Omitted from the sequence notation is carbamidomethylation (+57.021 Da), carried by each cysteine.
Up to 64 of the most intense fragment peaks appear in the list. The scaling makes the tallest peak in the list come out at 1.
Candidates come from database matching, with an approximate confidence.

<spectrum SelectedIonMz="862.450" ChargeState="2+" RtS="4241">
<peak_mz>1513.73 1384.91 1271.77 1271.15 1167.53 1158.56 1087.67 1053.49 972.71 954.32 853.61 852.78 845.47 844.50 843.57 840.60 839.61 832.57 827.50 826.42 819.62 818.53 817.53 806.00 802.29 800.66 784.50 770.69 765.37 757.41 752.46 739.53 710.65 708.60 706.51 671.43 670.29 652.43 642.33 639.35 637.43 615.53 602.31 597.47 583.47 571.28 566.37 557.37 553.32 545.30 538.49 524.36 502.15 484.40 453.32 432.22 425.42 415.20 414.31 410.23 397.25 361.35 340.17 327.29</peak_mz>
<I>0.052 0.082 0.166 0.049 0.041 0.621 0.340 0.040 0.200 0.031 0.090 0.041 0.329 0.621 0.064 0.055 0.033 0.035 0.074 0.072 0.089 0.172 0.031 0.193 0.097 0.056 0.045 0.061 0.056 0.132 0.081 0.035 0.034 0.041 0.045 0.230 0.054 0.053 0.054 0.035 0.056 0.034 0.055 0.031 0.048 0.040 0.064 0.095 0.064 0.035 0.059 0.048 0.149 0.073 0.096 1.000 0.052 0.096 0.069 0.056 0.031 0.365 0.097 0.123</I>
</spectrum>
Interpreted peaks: y(3) +QTR[+6.0201] (410.23), y(4) +F (557.37), y(5) +N (671.43), y(8) +DSV (972.71), y(9) +D (1087.67), y(10) +A (1158.56), y(11) +L (1271.77), y(12) +L (1384.91), y(13) +E (1513.73), y(13)++ (757.41), y(14)++ +P (806.00), b(3) +IPE (340.17), b(4) +L (453.32), b(5) +L (566.37), b(6) +A (637.43), b(7) +D (752.46), b(10) +DSV (1053.49), b(11) +N (1167.53), y(7)-NH3 (840.60), a(4) (425.42), a(5) (538.49), parent-H2O++ (853.61)
Peptide candidates:
#1 IPELLADDSVNFQTR[+6.0201] [very high, 99%]
Mods: a heavy SILAC label on R15
Chemical formula: C69[13C]6H120N20O26
Share of listed intensity explained: 39%
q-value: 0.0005

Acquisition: Sample source (organism): Mus musculus. Proteins were digested with trypsin. Instrument | LTQ Orbitrap. MS2 resolution: low (0.5 m/z tolerance).